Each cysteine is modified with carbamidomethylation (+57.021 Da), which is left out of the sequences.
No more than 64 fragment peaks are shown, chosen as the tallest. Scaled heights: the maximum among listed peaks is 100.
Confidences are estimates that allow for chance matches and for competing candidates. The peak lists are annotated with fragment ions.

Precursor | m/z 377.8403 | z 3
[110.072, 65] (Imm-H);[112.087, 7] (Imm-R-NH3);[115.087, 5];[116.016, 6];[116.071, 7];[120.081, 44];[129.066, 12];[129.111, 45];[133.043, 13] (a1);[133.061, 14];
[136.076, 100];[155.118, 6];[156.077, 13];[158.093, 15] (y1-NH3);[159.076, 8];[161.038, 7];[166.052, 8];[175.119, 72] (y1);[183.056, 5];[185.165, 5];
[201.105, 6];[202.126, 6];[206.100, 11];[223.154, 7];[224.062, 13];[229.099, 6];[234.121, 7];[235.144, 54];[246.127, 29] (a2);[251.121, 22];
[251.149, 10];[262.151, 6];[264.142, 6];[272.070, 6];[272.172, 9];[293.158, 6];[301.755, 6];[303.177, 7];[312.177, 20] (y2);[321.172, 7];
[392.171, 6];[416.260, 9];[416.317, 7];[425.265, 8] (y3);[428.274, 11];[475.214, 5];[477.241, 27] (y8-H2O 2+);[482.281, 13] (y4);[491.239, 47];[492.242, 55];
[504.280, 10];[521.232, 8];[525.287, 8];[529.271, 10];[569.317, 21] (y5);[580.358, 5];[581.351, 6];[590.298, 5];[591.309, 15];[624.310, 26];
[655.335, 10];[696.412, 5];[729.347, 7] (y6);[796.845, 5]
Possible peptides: {"CIECSGIHR": "firm, 99%"}
Mods: only the fixed ones
Elemental formula: C44H74N16O15S2
Calculated monoisotopic mass: 1130.4961 Da
Error: +2.6 ppm
Backbone bonds with an ion: 6 of 8
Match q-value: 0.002
Observed mass: 1130.499 Da
Termini: one end was not made by the enzyme
Residues whose order the peaks leave open: C1-E3

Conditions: The sample was taken from Homo sapiens. Experimental condition: material: brain tissue, entorhinal cortex; clinical group: Alzheimer's disease (Braak stage III-IV); extract: NAS-d3 chemical acetylation, unenriched peptides (global proteome and acetylome). Protease used: trypsin. Acquisition details: instrument Q Exactive HF, fragmentation HCD.